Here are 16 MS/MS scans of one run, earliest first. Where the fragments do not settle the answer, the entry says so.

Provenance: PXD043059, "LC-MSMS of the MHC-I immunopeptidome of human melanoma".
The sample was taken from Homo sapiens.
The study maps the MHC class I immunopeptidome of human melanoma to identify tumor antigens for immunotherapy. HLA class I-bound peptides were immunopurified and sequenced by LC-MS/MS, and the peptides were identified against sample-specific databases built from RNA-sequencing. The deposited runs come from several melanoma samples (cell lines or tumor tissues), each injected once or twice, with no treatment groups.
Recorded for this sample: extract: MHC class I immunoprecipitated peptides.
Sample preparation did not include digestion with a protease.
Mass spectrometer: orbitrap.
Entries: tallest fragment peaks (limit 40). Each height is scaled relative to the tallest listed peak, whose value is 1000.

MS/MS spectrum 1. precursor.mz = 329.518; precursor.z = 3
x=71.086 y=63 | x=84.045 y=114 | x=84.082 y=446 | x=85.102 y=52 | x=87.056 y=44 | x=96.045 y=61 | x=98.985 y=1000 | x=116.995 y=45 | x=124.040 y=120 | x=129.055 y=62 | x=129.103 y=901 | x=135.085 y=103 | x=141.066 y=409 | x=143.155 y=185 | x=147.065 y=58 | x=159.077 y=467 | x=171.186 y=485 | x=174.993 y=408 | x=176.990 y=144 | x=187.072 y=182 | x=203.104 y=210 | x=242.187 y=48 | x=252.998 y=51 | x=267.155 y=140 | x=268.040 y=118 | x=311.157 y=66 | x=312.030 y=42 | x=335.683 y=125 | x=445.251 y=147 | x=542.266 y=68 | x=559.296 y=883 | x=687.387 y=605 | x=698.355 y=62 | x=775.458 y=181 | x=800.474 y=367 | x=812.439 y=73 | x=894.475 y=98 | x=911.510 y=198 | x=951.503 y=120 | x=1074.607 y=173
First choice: GELKNNRGV
Posterior probability: 99%
Explained intensity: 41%; Observed mass: 985.532 Da
Marked peaks:
559.296	y5
687.387	y6
159.077	a2
84.082	imm K-NH3
800.474	y7
911.510	y8-H2O
187.072	b2
445.251	y4
335.683	y6-NH3 2+
84.045	imm E-H2O
812.439	b7
542.266	y5-NH3
87.056	imm N

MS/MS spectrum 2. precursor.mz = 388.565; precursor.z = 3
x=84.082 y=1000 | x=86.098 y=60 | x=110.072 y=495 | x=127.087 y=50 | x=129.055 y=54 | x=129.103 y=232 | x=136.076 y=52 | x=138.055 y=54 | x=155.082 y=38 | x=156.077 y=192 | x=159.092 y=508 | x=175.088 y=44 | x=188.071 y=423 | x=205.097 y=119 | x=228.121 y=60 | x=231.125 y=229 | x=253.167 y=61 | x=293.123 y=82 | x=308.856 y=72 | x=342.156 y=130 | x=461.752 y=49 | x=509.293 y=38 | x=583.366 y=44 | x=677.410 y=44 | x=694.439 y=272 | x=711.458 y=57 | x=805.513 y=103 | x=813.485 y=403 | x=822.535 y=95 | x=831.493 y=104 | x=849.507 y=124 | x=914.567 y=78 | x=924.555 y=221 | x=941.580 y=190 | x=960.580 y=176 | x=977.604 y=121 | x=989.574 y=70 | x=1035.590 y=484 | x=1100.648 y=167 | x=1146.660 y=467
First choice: KLRPAQKHW
Posterior probability: 99%
Explained intensity: 49%; Observed mass: 1162.673 Da
Marked peaks:
84.082	imm K-NH3
159.092	imm W
110.072	imm H
1035.590	y8
694.439	b6
941.580	b8-H2O
342.156	y2
205.097	y1
805.513	b7-NH3
822.535	b7
86.098	imm L/I
461.752	y7 2+
677.410	b6-NH3

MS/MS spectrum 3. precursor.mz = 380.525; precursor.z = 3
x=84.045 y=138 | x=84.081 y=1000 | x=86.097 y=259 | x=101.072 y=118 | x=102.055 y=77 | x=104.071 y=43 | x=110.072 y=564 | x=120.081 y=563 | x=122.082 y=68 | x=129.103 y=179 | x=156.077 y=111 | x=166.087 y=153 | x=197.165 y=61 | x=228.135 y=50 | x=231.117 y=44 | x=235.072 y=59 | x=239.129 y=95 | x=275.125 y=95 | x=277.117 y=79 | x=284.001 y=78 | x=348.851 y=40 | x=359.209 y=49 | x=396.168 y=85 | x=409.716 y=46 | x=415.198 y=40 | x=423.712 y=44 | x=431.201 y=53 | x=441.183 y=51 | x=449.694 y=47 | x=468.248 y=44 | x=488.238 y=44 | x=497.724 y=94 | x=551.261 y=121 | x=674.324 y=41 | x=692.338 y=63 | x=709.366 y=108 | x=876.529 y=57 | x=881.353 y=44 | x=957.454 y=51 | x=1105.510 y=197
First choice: KLENNMPFF
Posterior probability: 60%
Alternative assignments: something else (40%)
Observed mass: 1138.553 Da
Marked peaks:
84.081	imm K-NH3
120.081	imm F
86.097	imm L/I
166.087	y1
84.045	imm E-H2O
102.055	imm E
957.454	b8-NH3
881.353	y7-NH3
468.248	b4-NH3

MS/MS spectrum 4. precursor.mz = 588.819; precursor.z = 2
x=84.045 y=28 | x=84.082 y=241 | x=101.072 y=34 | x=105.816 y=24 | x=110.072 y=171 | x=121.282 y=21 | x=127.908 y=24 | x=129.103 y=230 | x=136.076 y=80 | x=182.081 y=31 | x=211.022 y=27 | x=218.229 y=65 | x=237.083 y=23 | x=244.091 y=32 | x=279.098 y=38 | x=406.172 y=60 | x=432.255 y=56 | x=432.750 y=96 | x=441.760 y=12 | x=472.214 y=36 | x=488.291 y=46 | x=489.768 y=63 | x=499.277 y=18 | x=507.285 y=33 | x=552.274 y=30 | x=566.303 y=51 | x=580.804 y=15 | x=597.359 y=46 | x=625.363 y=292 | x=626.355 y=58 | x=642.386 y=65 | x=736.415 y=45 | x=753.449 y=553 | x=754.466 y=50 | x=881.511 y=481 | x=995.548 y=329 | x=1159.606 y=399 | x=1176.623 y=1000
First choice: RIFAHKQNY
Posterior probability: 99%
Explained intensity: 76%; Observed mass: 1175.623 Da
Marked peaks:
1176.623	precursor
753.449	b6
881.511	b7
995.548	b8
625.363	b5
84.082	imm K-NH3
110.072	imm H
432.750	b7-NH3 2+
136.076	imm Y
489.768	b8-NH3 2+
406.172	y3-H2O
432.255	b7-H2O 2+
488.291	b4
597.359	a5
736.415	b6-NH3
279.098	y2-NH3
101.072	imm Q
182.081	y1
552.274	y4
84.045	imm Q-NH3

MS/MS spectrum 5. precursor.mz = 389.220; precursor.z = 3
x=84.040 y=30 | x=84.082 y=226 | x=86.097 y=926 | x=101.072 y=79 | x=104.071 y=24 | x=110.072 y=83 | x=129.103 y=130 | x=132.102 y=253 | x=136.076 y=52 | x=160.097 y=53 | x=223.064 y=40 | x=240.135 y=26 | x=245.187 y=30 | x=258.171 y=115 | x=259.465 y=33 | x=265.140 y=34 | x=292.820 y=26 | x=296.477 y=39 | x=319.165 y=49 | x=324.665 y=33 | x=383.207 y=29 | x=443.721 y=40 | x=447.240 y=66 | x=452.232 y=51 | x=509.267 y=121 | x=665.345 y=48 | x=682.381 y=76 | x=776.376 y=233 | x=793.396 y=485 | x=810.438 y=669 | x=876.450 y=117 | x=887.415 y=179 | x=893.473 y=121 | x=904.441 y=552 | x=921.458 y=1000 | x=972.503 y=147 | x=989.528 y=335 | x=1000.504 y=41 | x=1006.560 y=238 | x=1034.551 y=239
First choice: KERHNQQLI
Posterior probability: 99%
Explained intensity: 67%; Observed mass: 1164.638 Da
Marked peaks:
921.458	b7
86.097	imm L/I
904.441	b7-NH3
793.396	b6
132.102	y1
1034.551	b8
1006.560	a8
776.376	b6-NH3
84.082	imm K-NH3
893.473	a7
509.267	b8-NH3 2+
110.072	imm H
101.072	imm Q
452.232	b7-H2O 2+
665.345	b5
324.665	b5-NH3 2+
245.187	y2
240.135	b2-H2O

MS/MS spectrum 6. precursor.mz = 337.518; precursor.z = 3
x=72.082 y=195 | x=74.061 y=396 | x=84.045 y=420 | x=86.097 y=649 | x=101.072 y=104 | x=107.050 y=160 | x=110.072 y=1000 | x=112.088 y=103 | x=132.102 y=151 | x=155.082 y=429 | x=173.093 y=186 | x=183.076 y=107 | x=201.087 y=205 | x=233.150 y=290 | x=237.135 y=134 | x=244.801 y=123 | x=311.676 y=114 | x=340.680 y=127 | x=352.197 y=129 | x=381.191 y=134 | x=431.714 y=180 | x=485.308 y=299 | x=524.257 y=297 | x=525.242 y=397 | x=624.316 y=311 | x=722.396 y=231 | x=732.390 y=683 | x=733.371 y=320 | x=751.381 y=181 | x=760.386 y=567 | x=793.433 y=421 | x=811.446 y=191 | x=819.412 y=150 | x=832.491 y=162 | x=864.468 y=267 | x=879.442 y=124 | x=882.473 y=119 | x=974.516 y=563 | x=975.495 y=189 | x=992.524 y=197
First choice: QAARDVHTL
Posterior probability: 98%
Explained intensity: 63%; Observed mass: 1009.532 Da
Marked peaks:
110.072	imm H
86.097	imm L/I
760.386	b7-H2O
793.433	y7-H2O
84.045	imm Q-NH3
525.242	b5-NH3
74.061	imm T
624.316	b6-NH3
524.257	b5-H2O
233.150	y2
864.468	y8-H2O
722.396	y6-H2O
72.082	imm V
811.446	y7
431.714	b8-NH3 2+
132.102	y1
381.191	b7-NH3 2+
237.135	int VH
352.197	y3-H2O
879.442	b8
882.473	y8
183.076	b2-NH3
101.072	a1
112.088	imm R-NH3

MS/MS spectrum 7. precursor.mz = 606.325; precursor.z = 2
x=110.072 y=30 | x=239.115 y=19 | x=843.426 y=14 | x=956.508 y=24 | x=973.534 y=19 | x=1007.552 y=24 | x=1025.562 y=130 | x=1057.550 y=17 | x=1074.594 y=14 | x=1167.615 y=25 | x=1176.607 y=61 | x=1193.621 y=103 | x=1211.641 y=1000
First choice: HTIGGSRRAAW
Posterior probability: 90%
Explained intensity: 78%; Observed mass: 1210.635 Da
Marked peaks:
1211.641	precursor
110.072	imm H
956.508	y9-NH3
1007.552	b10
239.115	b2
973.534	y9
1057.550	y10-NH3
1074.594	y10
843.426	y8-NH3

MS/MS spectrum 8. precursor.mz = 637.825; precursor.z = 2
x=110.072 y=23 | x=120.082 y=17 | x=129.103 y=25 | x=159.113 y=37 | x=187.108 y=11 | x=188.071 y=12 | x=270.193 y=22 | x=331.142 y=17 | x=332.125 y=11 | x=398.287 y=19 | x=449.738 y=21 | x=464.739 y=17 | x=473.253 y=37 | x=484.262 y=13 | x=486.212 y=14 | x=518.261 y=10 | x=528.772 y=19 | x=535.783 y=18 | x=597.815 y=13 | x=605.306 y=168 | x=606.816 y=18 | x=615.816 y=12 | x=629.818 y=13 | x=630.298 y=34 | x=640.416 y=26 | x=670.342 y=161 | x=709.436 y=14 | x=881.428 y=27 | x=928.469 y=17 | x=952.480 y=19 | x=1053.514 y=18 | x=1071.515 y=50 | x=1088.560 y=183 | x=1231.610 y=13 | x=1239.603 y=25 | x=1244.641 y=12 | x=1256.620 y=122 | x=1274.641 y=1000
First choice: SVFRDHRATW
Posterior probability: 90%
Explained intensity: 78%; Observed mass: 1273.635 Da
Marked peaks:
1274.641	precursor
1088.560	y8
605.306	b5
670.342	y5
1071.515	y8-NH3
473.253	b4-NH3
159.113	a2
881.428	b7-NH3
110.072	imm H
449.738	b7 2+
952.480	b8-NH3
535.783	b9 2+
1053.514	b9-NH3
120.082	imm F
187.108	b2

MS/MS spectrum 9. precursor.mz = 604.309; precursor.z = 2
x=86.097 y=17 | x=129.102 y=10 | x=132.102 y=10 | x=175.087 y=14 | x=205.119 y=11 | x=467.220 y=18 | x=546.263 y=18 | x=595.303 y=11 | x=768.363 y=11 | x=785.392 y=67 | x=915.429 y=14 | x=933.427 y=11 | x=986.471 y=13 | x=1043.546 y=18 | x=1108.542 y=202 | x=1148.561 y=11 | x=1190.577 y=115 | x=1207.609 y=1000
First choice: REVERDFASV
Posterior probability: 60%
Alternative assignments: something else (40%)
Observed mass: 1206.603 Da
Marked peaks:
1207.609	precursor
785.392	b6
915.429	b7-NH3
986.471	b8-NH3
205.119	y2
768.363	b6-NH3
595.303	precursor-H2O 2+

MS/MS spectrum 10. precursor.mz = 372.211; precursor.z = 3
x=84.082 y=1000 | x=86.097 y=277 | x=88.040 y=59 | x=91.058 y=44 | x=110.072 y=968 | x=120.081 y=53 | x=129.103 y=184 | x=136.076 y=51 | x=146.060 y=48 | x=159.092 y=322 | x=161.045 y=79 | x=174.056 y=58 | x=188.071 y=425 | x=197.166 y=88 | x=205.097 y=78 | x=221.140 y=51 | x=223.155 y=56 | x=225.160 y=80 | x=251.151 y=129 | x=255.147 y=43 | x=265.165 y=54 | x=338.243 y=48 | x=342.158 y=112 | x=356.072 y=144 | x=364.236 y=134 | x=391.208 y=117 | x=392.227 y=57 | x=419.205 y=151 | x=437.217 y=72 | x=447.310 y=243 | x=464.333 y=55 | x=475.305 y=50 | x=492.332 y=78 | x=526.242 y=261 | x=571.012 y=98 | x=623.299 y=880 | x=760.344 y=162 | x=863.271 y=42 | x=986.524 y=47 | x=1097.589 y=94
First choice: KLLHPPSHW
Posterior probability: 99%
Explained intensity: 71%; Observed mass: 1113.611 Da
Marked peaks:
84.082	imm K-NH3
110.072	imm H
623.299	y5
159.092	imm W
86.097	imm L/I
526.242	y4
760.344	y6
419.205	int HPPS
364.236	int LLH
251.151	int LH
342.158	y2
225.160	b2-NH3
492.332	b4
205.097	y1
437.217	y7 2+
223.155	int LH-CO
464.333	a4
475.305	b4-NH3
338.243	b3-NH3
986.524	y8

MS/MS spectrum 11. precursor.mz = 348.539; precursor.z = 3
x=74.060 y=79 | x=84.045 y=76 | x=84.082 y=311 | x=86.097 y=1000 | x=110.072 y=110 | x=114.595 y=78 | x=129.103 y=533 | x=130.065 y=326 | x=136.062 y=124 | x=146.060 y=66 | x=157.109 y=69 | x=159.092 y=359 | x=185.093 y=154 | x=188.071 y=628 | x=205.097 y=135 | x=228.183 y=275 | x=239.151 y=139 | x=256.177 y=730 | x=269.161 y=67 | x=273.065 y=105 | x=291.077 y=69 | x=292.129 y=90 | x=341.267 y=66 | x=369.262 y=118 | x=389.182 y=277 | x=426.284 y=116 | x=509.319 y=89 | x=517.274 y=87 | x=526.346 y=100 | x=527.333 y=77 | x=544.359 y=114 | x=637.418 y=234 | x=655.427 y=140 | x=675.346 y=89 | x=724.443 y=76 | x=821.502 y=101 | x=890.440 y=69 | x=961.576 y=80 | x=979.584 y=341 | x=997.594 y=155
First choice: RVLGTKPSW
Posterior probability: 99%
Explained intensity: 59%; Observed mass: 1042.595 Da
Marked peaks:
86.097	imm L/I
256.177	b2
159.092	imm W
84.082	imm K-NH3
389.182	y3
228.183	a2
637.418	b6-H2O
185.093	int PS
655.427	b6
239.151	b2-NH3
205.097	y1
369.262	b3
426.284	b4
821.502	b8-H2O
292.129	y2
675.346	y6
509.319	b5-H2O
517.274	y4
74.060	imm T
527.333	b5
341.267	a3

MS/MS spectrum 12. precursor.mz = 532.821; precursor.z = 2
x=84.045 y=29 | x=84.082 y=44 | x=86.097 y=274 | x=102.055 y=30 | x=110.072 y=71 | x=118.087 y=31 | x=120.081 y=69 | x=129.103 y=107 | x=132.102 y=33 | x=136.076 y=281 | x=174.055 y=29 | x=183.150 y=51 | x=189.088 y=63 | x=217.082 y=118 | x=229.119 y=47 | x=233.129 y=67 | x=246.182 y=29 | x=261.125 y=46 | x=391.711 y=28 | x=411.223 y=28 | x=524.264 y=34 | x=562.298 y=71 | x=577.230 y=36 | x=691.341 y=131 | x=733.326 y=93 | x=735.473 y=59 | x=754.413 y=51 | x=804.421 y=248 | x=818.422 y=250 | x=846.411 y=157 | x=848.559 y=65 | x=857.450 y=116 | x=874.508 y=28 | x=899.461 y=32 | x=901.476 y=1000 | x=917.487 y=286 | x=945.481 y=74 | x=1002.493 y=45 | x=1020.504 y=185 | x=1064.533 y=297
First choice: SEITFIKKV
Posterior probability: 90%
Explained intensity: 17%; Observed mass: 1063.627 Da
Marked peaks:
86.097	imm L/I
217.082	b2
120.081	imm F
848.559	y7
189.088	a2
735.473	y6
84.082	imm K-NH3
118.087	y1
102.055	imm E
84.045	imm E-H2O
246.182	y2

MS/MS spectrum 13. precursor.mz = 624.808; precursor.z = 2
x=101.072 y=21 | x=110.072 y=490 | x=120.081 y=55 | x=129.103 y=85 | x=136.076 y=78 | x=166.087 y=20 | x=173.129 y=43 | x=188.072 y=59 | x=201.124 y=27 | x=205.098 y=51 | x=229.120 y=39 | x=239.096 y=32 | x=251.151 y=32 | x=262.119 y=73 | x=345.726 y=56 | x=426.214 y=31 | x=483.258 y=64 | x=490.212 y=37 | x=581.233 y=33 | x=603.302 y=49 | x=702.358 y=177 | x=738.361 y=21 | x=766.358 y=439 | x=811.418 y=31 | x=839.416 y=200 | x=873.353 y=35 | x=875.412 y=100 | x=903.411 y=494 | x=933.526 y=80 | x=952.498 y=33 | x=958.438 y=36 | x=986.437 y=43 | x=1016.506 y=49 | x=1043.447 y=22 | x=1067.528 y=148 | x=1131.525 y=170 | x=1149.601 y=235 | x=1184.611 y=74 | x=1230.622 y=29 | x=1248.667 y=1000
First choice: RM[Oxidation]ADIYHIDV
Posterior probability: 99%
Explained intensity: 52%; Observed mass: 1247.601 Da
Marked peaks:
903.411	b7
110.072	imm H
766.358	b6
839.416	b7-CH4SO
702.358	b6-CH4SO
1131.525	b9
1067.528	b9-CH4SO
136.076	imm Y
483.258	y4
1016.506	b8
603.302	b5
490.212	b4
952.498	b8-CH4SO
426.214	b4-CH4SO
738.361	a6

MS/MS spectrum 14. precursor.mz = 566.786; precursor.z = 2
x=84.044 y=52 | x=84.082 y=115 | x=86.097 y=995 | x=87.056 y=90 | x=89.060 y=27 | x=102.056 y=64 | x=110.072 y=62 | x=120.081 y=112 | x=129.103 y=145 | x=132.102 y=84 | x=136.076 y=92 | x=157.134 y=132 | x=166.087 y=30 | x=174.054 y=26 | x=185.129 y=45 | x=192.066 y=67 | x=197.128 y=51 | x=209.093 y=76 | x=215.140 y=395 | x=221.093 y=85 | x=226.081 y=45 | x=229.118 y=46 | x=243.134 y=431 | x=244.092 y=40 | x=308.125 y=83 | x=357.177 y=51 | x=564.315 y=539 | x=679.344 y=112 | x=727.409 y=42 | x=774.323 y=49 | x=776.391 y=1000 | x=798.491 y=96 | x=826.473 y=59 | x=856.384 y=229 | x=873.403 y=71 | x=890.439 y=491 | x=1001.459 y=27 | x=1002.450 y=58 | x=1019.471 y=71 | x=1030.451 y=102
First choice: LENPDFREI
Posterior probability: 99%
Explained intensity: 74%; Observed mass: 1131.557 Da
Marked peaks:
776.391	y6
86.097	imm L/I
564.315	y4
890.439	y7
243.134	b2
215.140	a2
120.081	imm F
679.344	y5
87.056	imm N
132.102	y1
1019.471	y8
873.403	y7-NH3
102.056	imm E
1002.450	y8-NH3
84.044	imm E-H2O
357.177	b3
226.081	int EN-H2O
244.092	int EN
1001.459	b8

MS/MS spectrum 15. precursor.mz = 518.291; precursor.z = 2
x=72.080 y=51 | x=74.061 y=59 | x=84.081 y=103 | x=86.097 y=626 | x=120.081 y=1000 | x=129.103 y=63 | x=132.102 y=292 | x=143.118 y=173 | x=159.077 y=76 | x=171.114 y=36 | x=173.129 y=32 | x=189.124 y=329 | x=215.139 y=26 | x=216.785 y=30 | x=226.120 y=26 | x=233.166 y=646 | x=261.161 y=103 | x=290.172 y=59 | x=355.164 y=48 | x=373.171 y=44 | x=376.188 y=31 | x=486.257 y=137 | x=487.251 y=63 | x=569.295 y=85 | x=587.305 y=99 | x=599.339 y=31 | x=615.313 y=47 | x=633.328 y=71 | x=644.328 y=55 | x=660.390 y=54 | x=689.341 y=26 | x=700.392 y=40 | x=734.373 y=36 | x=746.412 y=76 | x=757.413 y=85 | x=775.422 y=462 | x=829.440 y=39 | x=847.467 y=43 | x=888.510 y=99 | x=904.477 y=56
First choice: FLDKELTGL
Posterior probability: 99%
Explained intensity: 85%; Observed mass: 1034.567 Da
Marked peaks:
120.081	imm F
233.166	a2
86.097	imm L/I
775.422	y7
189.124	y2
132.102	y1
486.257	int LDKE
84.081	imm K-NH3
261.161	b2
888.510	y8
757.413	y7-H2O
159.077	int TG
746.412	b6
633.328	b5
74.061	imm T
290.172	y3
904.477	b8
660.390	y6
355.164	int DKE-H2O
615.313	b5-H2O
373.171	int DKE
847.467	b7
829.440	b7-H2O
171.114	y2-H2O
376.188	b3
215.139	int LT

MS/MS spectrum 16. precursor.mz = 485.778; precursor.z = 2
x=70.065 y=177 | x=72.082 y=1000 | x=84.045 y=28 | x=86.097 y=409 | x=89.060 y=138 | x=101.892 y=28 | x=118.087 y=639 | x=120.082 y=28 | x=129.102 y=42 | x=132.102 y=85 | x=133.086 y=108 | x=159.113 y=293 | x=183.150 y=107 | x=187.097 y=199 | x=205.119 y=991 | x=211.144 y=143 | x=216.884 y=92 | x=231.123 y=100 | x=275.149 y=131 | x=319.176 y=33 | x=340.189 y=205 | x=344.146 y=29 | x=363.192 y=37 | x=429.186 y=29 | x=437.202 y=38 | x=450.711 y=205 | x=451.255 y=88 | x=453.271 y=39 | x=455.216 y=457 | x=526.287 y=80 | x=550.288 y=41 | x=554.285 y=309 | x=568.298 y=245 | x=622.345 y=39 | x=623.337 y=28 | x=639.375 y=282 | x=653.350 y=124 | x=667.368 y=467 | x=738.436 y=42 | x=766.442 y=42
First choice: LPLEDVVSV
Posterior probability: 99%
Explained intensity: 75%; Observed mass: 969.541 Da
Marked peaks:
72.082	imm V
205.119	y2
118.087	y1
667.368	b6
455.216	int PLED
86.097	imm L/I
554.285	int PLEDV
639.375	a6
568.298	b5
340.189	int PLE
70.065	imm P
211.144	b2
653.350	int PLEDVV
183.150	a2
766.442	b7
550.288	b5-H2O
453.271	b4
344.146	int EDV
84.045	imm E-H2O